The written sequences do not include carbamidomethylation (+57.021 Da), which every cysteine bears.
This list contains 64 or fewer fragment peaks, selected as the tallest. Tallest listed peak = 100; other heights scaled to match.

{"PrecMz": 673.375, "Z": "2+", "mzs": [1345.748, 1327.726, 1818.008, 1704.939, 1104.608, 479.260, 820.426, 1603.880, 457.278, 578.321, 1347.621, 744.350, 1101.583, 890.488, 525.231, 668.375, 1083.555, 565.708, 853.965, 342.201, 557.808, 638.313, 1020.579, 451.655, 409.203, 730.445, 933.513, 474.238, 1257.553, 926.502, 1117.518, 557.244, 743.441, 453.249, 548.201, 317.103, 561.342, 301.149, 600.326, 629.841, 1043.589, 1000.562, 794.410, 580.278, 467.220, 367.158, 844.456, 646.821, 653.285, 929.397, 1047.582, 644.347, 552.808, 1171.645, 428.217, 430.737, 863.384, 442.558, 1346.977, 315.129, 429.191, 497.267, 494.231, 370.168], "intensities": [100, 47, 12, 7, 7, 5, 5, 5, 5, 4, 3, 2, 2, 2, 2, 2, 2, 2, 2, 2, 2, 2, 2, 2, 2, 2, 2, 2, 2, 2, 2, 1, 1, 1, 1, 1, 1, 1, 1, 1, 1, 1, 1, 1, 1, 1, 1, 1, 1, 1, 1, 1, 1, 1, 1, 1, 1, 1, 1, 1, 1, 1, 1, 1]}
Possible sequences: no peptide assigned
Precursor neutral mass: 1344.735 Da

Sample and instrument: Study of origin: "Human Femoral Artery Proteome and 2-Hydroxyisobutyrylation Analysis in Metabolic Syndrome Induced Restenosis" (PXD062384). This one is from Homo sapiens. Proteins were proteolysed with trypsin. Data were collected on timsTOF Pro. Peaks come from MaxQuant's processed lists, in which most multiply charged fragments are given as 1+.